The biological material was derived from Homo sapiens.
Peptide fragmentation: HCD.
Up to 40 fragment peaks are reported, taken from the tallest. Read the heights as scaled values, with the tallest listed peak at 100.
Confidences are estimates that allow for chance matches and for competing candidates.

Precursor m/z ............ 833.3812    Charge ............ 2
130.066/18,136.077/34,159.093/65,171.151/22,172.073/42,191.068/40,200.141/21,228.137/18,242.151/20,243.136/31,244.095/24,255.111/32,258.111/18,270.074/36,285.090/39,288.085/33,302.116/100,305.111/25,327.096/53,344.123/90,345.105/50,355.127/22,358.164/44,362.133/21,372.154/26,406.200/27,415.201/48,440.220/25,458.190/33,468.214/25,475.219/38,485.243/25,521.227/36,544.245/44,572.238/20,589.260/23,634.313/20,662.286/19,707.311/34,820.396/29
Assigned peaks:
* 191.07 = y2
* 305.11 = y3
* 362.13 = y4
* 475.22 = y5
* 589.26 = y6
* 302.12 = b2
* 415.20 = b3
* 544.25 = b4
* 707.31 = b5
* 820.40 = b6
* 288.09 = y3-17
* 344.12 = y4-18
* 345.11 = y4-17
* 458.19 = y5-17
* 572.24 = y6-17
* 172.07 = int. GN
* 200.14 = int. NI-28
* 228.14 = int. NI
* 242.15 = int. LQ
* 243.14 = int. LE
* 244.10 = int. EN
* 258.11 = int. QE
* 358.16 = int. DLE
* 372.15 = int. QEN
* 406.20 = int. LEY
* 485.24 = int. LQEN
* 521.23 = int. DLEY
* 136.08 = Imm-Y
* 159.09 = Imm-W
Hits: {"WDLEYLQENIGNGD": "confident"}
PTMs: none; Calculated monoisotopic mass: 1664.7318 Da; Precursor mass error: +9.6 ppm; Backbone bonds with an ion: 10 of 13; Protein: Hypoxia-inducible factor 1-alpha inhibitor (HIF1AN, Q9NWT6); Position in protein: 76-89; Taxon: Homo sapiens; Neutral mass: 1664.748 Da; Stretches of unproven order: W1-D2, Q7-E8, G13-D14